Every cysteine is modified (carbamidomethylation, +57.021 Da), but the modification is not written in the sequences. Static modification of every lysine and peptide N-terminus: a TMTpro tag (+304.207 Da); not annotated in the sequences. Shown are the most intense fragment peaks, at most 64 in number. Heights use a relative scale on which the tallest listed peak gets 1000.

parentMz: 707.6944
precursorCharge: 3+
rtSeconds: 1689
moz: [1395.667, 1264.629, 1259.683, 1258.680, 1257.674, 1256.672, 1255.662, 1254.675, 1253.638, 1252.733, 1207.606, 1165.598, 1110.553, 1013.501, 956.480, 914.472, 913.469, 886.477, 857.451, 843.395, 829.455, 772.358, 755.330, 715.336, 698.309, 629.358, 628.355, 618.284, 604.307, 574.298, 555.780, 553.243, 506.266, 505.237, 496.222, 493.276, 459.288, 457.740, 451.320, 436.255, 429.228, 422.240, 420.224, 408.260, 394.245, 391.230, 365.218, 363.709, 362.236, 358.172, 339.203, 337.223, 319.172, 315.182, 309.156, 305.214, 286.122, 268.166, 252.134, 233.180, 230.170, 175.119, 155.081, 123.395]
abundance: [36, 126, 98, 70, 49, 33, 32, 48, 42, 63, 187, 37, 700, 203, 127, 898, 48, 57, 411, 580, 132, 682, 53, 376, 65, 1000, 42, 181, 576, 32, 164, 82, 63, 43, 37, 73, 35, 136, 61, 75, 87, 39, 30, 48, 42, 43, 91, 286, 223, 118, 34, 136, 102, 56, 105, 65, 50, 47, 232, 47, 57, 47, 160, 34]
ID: GPP[Oxidation]GPMGPPGLAGPP[Oxidation]GESGR, probability 75%
Peak assignments:
internal GP 155.081
y1 175.119
internal GPP 252.134
internal PGL 268.166
internal GPM 286.122
cleaved tag 305.214
internal GPPG 309.156
y3 319.172
internal PGLA 339.203
y7++ 358.172
b1 362.236
internal PPGL 365.218
internal PPGLA 436.255
b2 459.288
internal PPGLAG 493.276
internal PP[Oxidation]GPM 496.222
y5 505.237
internal PP[Oxidation]GPMG 553.243
y12++ 555.780
y13++ 604.307
y6 618.284
b4 629.358
y7-NH3 698.309
y7 715.336
y8-NH3 755.330
y8 772.358
a6 829.455
y9 843.395
b6 857.451
a7 886.477
b7 914.472
y10 956.480
y11 1013.501
y12 1110.553
b10 1165.598
y13 1207.606
y14 1264.629
y15 1395.667

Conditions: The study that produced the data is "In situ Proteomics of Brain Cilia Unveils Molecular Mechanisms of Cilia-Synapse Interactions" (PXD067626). This sample is of Mus musculus origin. Sample conditions: extract: streptavidin-enriched biotinylated proteins; fraction: fraction 6. Proteins were cut into peptides with trypsin. Spectra were acquired by HCD fragmentation.